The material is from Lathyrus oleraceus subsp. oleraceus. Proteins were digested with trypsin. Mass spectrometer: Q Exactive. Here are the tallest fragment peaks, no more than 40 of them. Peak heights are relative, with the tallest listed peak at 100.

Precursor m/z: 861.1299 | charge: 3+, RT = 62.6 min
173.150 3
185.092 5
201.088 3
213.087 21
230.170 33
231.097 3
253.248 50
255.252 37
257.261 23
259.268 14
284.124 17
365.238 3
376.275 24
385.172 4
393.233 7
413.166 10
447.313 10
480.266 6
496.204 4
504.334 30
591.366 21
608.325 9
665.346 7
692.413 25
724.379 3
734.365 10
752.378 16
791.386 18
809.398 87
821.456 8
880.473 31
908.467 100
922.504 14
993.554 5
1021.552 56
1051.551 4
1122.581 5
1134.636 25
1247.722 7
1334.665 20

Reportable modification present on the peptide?
Yes. Mods: a TMT 6/10/11-plex tag on the N-terminus and a TMT 6/10/11-plex tag on K21.

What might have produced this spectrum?
[TMT6plex]-YSQGSGVILLPDAETETSGAK[TMT6plex] (0.99)

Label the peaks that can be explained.
ion	m/z
internal PD-CO	185.09
internal AE	201.09
internal PD	213.09
whole tag	230.17
internal ET	231.10
internal PDA	284.12
a1	365.24
y1	376.28
b1	393.23
internal PDAE	413.17
y2	447.31
b2	480.27
y3	504.33
y4	591.37
b3	608.33
b4	665.35
y5	692.41
y12++	724.38
b5-H2O	734.37
b5	752.38
b6-H2O	791.39
b6	809.40
y6	821.46
a7	880.47
b7	908.47
y7	922.50
a8	993.55
b8	1021.55
y8	1051.55
y9	1122.58
b9	1134.64
b10	1247.72
y11	1334.67

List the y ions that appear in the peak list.
y1, y2, y3, y4, y5, y6, y7, y8, y9, y11 and y12.